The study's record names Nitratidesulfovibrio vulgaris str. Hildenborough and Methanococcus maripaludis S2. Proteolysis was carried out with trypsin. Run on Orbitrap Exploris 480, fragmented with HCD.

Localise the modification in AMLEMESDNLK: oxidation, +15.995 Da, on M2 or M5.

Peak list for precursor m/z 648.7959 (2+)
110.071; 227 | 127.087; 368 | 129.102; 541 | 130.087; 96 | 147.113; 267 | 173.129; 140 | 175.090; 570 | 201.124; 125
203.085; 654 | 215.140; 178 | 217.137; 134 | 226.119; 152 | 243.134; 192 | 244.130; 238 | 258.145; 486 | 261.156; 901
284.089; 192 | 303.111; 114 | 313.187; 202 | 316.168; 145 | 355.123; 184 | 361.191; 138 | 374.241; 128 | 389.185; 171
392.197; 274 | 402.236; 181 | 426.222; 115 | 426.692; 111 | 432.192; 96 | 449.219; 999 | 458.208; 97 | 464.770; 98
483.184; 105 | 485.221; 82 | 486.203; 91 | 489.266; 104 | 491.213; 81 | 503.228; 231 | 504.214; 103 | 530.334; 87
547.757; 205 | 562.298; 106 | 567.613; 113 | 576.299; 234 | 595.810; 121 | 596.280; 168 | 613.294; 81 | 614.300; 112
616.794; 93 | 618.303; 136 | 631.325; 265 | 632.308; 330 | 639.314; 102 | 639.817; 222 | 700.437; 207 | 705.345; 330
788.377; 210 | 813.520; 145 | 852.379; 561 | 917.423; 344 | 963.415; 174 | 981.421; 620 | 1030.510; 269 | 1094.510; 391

The modification sits at M5, so the peptide is AMLEM(ox)ESDNLK. The ion evidence from b2 at 203.085, y7 at 852.379 and y8 at 981.421 matches a modified M5 and not a modification on M2.

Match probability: 0.95
Ions assigned: b2 (203.09), y8 (981.42), a2 (175.09), y7 (852.38), y1-H2O (129.10), y9 (1094.51), y8-CH4SO (917.42), y6 (705.35), y9-CH4SO (1030.51), y1 (147.11), y5 (576.30), y7-CH4SO (788.38), y9^2 (547.76), y8-H2O (963.42), b3 (316.17), y3 (374.24), y7^2 (426.69), y4 (489.27), y1-NH3 (130.09), precursor-CH4SO^2 (616.79), y8^2 (491.21)